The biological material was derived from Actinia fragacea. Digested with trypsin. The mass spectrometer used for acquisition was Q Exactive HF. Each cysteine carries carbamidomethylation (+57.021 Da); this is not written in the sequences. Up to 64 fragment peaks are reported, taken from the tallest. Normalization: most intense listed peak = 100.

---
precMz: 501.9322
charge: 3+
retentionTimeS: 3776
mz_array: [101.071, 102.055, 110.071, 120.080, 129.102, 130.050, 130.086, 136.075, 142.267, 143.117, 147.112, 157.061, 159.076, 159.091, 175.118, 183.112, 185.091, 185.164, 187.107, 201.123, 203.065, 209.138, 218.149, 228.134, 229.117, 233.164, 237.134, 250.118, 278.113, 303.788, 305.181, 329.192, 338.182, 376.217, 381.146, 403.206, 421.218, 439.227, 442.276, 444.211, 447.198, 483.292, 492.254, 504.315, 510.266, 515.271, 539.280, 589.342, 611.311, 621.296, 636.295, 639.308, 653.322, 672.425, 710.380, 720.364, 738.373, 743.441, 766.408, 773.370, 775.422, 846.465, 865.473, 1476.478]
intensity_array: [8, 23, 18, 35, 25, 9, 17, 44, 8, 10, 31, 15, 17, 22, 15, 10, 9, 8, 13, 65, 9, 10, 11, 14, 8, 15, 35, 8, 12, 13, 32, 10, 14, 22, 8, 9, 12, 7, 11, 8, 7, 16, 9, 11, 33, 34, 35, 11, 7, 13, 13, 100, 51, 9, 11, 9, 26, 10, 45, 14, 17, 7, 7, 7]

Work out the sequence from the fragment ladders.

The precursor sits at m/z 501.9322 with charge 3+, so the neutral mass is 1502.775 Da.

With water plus a proton (19.018) as the starting point, the y ladder from the C-terminus reads:
y1 147.112: +128.094 = K
y2 218.149: +71.037 = A
y3 305.181: +87.032 = S
y4 376.217: +71.036 = A
y5 539.280: +163.063 = Y
y6 653.322: +114.042 = N
y7 766.408: +113.086 = L/I
y8 865.473: +99.065 = V
From the last y ion to the intact peptide (MH+): 638.31 = a gap, left open

Here is the b series, read from the N-terminus and starting from a proton (1.007):
b2 237.134: +236.127 = possibly H + V (order not shown)
b3 338.182: +101.048 = T
b4 439.227: +101.045 = T
b5 510.266: +71.039 = A
b6 639.308: +129.042 = E
b7 738.373: +99.065 = V

That gives {236.127}TTAEVLNYASAK; these steps do not settle the rest. Read L as L or I.

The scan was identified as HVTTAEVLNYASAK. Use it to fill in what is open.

236.127 = HV (calculated 236.127)
Calculated mass 1502.773 Da; observed 1502.775 Da.

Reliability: near certain
Peaks accounted for: 102.055: Imm-E, 110.071: Imm-H, 129.102: y1-H2O, 130.086: y1-NH3, 136.075: Imm-Y, 147.112: y1, 159.076: int AS, 201.123: y2-NH3, 209.138: a2, 218.149: y2, 228.134: int LN, 229.117: int EV, 237.134: b2, 250.118: int NY-CO, 278.113: int NY, 305.181: y3, 338.182: b3, 376.217: y4, 421.218: b4-H2O, 439.227: b4, 492.254: b5-H2O, 510.266: b5, 539.280: y5, 611.311: a6, 621.296: b6-H2O, 636.295: y6-NH3, 639.308: b6, 653.322: y6, 710.380: a7, 720.364: b7-H2O, 738.373: b7, 766.408: y7, 865.473: y8